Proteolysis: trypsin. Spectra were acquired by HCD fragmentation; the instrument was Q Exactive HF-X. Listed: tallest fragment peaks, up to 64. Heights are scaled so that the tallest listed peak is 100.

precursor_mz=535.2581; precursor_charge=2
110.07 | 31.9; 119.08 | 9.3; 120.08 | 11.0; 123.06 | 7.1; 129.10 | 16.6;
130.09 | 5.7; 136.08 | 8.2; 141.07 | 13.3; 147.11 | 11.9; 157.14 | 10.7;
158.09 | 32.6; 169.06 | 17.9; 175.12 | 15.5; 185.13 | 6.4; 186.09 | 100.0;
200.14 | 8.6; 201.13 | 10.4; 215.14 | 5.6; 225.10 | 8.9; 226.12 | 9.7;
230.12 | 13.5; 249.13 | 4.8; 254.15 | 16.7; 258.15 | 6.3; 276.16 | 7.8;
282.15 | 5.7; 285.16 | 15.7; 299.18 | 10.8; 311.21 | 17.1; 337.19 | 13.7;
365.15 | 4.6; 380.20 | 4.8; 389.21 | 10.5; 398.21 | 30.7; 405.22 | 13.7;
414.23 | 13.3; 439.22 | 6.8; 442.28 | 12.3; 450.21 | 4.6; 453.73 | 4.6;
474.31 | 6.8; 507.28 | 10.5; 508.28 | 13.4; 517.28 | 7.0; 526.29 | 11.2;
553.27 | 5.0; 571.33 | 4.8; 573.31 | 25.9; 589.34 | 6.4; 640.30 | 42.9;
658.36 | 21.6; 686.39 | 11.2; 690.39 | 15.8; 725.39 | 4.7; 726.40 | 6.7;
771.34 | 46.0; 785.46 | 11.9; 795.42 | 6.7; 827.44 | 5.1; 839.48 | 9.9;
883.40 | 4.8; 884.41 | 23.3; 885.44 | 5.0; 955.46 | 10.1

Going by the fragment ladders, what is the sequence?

In neutral form, the 2+ precursor at m/z 535.2581 has a mass of 1068.502 Da.

Here is the y series, read from the C-terminus and starting from water plus a proton (19.018):
y1 147.11: +128.09 = K
y2 276.16: +129.05 = E
y3 439.22: +163.06 = Y
y4 553.27: +114.05 = N
y5 640.30: +87.03 = S
y6 771.34: +131.04 = M
Step from the final y ion to the whole peptide (MH+): 298.17 = a stretch of undetermined residues

Here is the b series, read from the N-terminus and starting from a proton (1.007):
b2 186.09: +185.08 = a gap, perhaps A + N, or G + Q
b3 299.18: +113.09 = L/I

From these steps alone: <gap 185.08>LMSNYEK. Any L could be I.

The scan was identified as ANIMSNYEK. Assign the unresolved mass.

185.08 Da is AN, whose residues add up to 185.080.
The peptide's calculated mass is 1068.491 Da.

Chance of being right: 0.99
Identified fragments: 147.11 [y1], 276.16 [y2], 439.22 [y3], 553.27 [y4], 640.30 [y5], 771.34 [y6], 186.09 [b2], 299.18 [b3], 129.10 [y1-H2O], 130.09 [y1-NH3], 258.15 [y2-H2O], 169.06 [b2-NH3], 282.15 [b3-NH3], 158.09 [a2], 365.15 [SNY internal], 136.08 [imm. Y]
Probably mixed in: ELHTDVSLR, charge 2, m/z 535.29; its peaks: 175.12 [y1], 380.20 [b3], 474.31 [y4], 589.34 [y5], 690.39 [y6], 827.44 [y7]